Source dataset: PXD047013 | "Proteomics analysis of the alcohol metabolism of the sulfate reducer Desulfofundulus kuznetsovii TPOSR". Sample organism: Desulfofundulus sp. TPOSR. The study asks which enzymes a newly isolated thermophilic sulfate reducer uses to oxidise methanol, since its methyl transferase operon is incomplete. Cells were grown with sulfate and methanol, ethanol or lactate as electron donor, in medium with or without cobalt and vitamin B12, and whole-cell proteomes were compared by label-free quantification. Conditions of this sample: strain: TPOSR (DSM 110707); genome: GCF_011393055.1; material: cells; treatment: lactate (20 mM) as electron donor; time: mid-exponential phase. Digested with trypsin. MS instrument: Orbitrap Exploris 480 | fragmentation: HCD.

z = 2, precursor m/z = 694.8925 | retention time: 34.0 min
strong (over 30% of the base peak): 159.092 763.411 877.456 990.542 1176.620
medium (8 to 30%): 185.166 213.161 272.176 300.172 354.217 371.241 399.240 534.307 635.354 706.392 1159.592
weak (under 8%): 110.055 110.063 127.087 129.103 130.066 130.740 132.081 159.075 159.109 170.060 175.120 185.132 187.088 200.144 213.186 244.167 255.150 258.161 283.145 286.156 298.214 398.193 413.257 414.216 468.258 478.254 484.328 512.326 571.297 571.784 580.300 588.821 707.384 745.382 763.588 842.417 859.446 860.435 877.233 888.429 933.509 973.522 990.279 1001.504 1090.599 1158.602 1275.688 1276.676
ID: IVWLNGATYPVR (98%)
Formula: C66H101N17O16
Bond coverage: 10 of 11
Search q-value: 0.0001
Precursor neutral mass: 1387.770 Da
Identified fragments: 159.09: imm W, 175.12: y1, 185.17: a2, 213.16: b2, 258.16: int(VW-CO), 272.18: int(WL-CO), 286.16: int(VW), 300.17: int(WL), 354.22: y3-NH3, 371.24: y3, 399.24: b3, 414.22: int(WLN), 484.33: a4, 512.33: b4, 534.31: y4, 580.30: y10-NH3^2, 635.35: y5, 706.39: y6, 763.41: y7, 859.45: y8-H2O, 860.44: y8-NH3, 877.46: y8, 973.52: y9-NH3, 990.54: y9, 1158.60: y10-H2O, 1159.59: y10-NH3, 1176.62: y10, 1275.69: y11